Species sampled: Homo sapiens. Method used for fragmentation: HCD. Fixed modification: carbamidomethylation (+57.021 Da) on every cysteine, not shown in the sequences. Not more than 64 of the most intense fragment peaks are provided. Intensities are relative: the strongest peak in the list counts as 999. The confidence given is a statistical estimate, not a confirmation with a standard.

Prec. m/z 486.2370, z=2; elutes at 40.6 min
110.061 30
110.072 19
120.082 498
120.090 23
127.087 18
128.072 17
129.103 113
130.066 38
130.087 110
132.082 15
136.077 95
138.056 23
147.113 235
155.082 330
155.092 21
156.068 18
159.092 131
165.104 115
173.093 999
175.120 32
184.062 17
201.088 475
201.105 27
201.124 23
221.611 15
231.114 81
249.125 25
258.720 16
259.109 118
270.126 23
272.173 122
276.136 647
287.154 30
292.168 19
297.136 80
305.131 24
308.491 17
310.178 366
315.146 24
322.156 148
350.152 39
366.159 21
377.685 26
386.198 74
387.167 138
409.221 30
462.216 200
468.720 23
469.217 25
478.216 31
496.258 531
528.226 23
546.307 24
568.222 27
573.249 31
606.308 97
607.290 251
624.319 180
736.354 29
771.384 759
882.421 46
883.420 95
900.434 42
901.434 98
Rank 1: AEFQWYK
Certainty: 99%
Precursor mass error: +4.7 ppm; Matched intensity: 77%; Cleavages seen: 6 of 6; Protein match: Neurotrimin (NTM, Q9P121); Location: 251-257; Organism: Homo sapiens; Observed mass: 970.459 Da; Order taken from the database: none
Identified fragments:
110.061 30 n/a
110.072 19 n/a
120.082 498 imm F
120.090 23 n/a
127.087 18 n/a
128.072 17 n/a
129.103 113 y1-H2O
130.066 38 n/a
130.087 110 y1-NH3
132.082 15 n/a
136.077 95 imm Y
138.056 23 n/a
147.113 235 y1
155.082 330 n/a
155.092 21 n/a
156.068 18 n/a
159.092 131 imm W
165.104 115 n/a
173.093 999 a2
175.120 32 n/a
184.062 17 n/a
201.088 475 b2
201.105 27 n/a
201.124 23 n/a
221.611 15 n/a
231.114 81 n/a
249.125 25 n/a
258.720 16 n/a
259.109 118 n/a
270.126 23 n/a
272.173 122 n/a
276.136 647 FQ internal
287.154 30 QW-CO internal
292.168 19 y2-H2O
297.136 80 n/a
305.131 24 n/a
308.491 17 n/a
310.178 366 y2
315.146 24 QW internal
322.156 148 WY-CO internal
350.152 39 WY internal
366.159 21 n/a
377.685 26 y5-NH3^2
386.198 74 y5^2
387.167 138 n/a
409.221 30 n/a
462.216 200 FQW internal
468.720 23 n/a
469.217 25 n/a
478.216 31 n/a
496.258 531 y3
528.226 23 n/a
546.307 24 n/a
568.222 27 n/a
573.249 31 n/a
606.308 97 y4-H2O
607.290 251 y4-NH3
624.319 180 y4
736.354 29 n/a
771.384 759 y5
882.421 46 y6-H2O
883.420 95 n/a
900.434 42 y6
901.434 98 n/a